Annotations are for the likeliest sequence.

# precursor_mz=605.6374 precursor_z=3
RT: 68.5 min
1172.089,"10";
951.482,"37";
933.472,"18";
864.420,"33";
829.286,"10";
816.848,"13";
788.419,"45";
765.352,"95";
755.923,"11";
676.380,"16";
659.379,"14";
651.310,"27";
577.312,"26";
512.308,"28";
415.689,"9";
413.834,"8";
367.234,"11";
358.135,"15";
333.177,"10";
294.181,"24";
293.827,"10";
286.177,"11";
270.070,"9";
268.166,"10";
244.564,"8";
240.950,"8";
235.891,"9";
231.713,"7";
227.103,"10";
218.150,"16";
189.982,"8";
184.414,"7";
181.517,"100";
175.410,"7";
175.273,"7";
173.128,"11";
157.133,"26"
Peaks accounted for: y2 +FK = 294.18, y5 +NQD = 651.31, y6 +N = 765.35, y7 +V = 864.42, b5 = 512.31, b6 +F = 659.38, b7 +E = 788.42, b8 +Y = 951.48, b8-18 = 933.47, int NQD = 358.14
Best candidate: TPSLIFEYVNNQDFK
Reliability: 98%
Also possible: n/a
Chemical formula: C84H123N19O26
Explained intensity: 46%
Bonds covered: 7 of 14
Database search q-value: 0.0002
Source protein: non-specific serine/threonine protein kinase (CHLRE_14g619166v5, A0A2K3CXV1)
Position in protein: 118-132
Organism: Chlamydomonas reinhardtii
Precursor neutral mass: 1813.890 Da
Order not shown by the fragments: T1-I5, N11-D13, F14-K15

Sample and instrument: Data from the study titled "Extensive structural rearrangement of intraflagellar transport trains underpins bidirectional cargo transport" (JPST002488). Species: Chlamydomonas reinhardtii. Conditions of this sample: strain: CC-4422 (dhc1b-3, mt+); genotype: dhc1b-3 temperature-sensitive dynein-2 heavy chain mutant; material: cilia; treatment: 34 °C for 10 hours, in situ DSSO cross-linking; medium: Tris-acetate-phosphate (TAP); extract: DSSO cross-linked peptides, size exclusion chromatography fraction; fraction: SEC C4. Digestion: trypsin. Spectra from Orbitrap Eclipse.